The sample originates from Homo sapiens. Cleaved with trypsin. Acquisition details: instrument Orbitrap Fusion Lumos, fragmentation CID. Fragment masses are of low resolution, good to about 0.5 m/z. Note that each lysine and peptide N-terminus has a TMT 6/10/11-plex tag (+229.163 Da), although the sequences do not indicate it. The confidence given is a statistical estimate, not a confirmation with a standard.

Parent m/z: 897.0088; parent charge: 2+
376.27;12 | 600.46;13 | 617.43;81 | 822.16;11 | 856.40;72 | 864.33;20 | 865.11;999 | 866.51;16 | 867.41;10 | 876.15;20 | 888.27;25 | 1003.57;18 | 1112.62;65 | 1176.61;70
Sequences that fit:
1) QRM[Oxidation]ESALDQLK, probability 0.90
Formula: C70[13C]8H135N19[15N]2O24S; Calculated monoisotopic mass: 1791.9919 Da; Error: +6.2 ppm; Intensity explained: 13%; Cleavages seen: 2 of 10; Source protein: Transaldolase (TALDO1, P37837); Species: Homo sapiens
Fragment matches: 376.27 (y1), 617.43 (y3), 1176.61 (b8), 888.27 (prec-H2O++)